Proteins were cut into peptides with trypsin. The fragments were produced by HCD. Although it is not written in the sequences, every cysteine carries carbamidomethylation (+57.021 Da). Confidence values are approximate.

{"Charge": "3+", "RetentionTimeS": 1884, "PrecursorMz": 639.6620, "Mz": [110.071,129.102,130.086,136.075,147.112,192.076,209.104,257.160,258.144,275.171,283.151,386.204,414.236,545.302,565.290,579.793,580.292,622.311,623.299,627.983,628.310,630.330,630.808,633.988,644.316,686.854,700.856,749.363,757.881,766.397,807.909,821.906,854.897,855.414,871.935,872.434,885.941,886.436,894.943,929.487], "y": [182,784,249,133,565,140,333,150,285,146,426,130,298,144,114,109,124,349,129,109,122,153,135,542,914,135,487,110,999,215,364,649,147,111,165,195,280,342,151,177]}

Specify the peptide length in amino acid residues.
Peptide length = 15 residues.

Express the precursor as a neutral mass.
Take the m/z, subtract 1.00728, multiply what remains by 3, and you get 1915.964 Da.

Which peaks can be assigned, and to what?
110.071 (imm(H)), 129.102 (y1-H2O), 130.086 (y1-NH3), 147.112 (y1), 257.160 (y2-H2O), 258.144 (y2-NH3), 275.171 (y2), 283.151 (b4++), 386.204 (y3-NH3), 565.290 (b4), 579.793 (b9++), 580.292 (b9++ isotope), 633.988 (precursor-NH3+++), 644.316 (b10++), 700.856 (b11++), 749.363 (b12-NH3++), 757.881 (b12++), 821.906 (b13++), 871.935 (y14-H2O++), 872.434 (y7-H2O), 885.941 (b14++), 886.436 (b14++ isotope)

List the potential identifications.
RHRDFLTTMELNQQK (secure, 99%)

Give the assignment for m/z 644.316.
At m/z 644.316 the ion is b10++, which denotes the first 10 residues (RHRDFLTTME), charge 2+.

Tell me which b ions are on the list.
b4, b9, b10, b11, b12, b13 and b14.

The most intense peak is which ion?
m/z 757.881 corresponds to b12++, i.e. the first 12 residues (RHRDFLTTMELN), charge 2+.

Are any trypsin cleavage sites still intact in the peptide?
Yes; the enzyme missed 2, after R1 and R3.